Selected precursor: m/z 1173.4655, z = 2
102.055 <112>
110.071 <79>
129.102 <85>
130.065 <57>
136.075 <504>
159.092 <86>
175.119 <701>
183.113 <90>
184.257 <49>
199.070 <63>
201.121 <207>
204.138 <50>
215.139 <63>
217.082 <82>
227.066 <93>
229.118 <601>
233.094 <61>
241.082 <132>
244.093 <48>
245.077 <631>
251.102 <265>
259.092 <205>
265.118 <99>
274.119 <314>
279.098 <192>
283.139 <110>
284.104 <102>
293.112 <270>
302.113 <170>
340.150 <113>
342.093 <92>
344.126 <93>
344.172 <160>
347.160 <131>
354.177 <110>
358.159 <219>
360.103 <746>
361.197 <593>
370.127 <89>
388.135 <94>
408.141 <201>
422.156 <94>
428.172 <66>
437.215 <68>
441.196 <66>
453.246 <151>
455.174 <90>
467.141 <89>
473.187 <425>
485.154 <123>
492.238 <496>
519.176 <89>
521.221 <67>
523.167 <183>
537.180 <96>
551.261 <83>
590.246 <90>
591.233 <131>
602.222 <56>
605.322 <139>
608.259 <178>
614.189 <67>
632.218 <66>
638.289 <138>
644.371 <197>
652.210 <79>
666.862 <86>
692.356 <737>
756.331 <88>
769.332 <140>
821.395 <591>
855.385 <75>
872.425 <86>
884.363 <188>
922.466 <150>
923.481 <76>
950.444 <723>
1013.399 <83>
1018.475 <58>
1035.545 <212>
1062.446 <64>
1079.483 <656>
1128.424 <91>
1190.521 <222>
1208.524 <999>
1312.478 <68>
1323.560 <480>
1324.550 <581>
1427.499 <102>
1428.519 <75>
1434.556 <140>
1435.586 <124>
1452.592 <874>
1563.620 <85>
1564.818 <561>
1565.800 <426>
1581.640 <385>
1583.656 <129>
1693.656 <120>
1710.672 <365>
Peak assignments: 175.119 = y1 +R; 361.197 = y2 +W; 492.238 = y3 +M; 605.322 = y4 +L; 692.356 = y5 +S; 821.395 = y6 +E; 950.444 = y7 +E; 1079.483 = y8 +E; 1208.524 = y9 +E; 1323.560 = y10 +D; 1452.592 = y11 +E; 1581.640 = y12 +E; 1710.672 = y13 +E; 229.118 = b2 +LD; 358.159 = b3 +E; 473.187 = b4 +D; 344.172 = y2-NH3; 1062.446 = y8-NH3; 1190.521 = y9-H2O; 1563.620 = y12-H2O; 1693.656 = y13-NH3; 340.150 = b3-H2O; 455.174 = b4-H2O; 201.121 = a2; 199.070 = internal ES-H2O; 217.082 = internal ES; 227.066 = internal DE-H2O; 241.082 = internal EE-H2O; 245.077 = internal DE; 251.102 = internal DY-CO; 259.092 = internal EE; 265.118 = internal YE-CO; 279.098 = internal DY; 293.112 = internal YE; 342.093 = internal DED-H2O; 360.103 = internal DED; 370.127 = internal EEE-H2O; 388.135 = internal EEE; 408.141 = internal EDY; 422.156 = internal YEE; 523.167 = internal DEDY; 537.180 = internal EDYE; 102.055 = immonium E; 136.075 = immonium Y; 159.092 = immonium W
Proposed peptide: LDEDYEEEDEEEESLMWR
Match confidence: very high
PTMs: none
Monoisotopic mass: 2344.9165 Da
Precursor error: -0.0 ppm
Matched intensity: 67%
Backbone bonds with an ion: 16 of 17

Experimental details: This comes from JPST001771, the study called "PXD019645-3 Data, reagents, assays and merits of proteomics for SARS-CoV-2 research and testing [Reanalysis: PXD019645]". Protein digestion was performed with trypsin. Instrument | Orbitrap Fusion Lumos.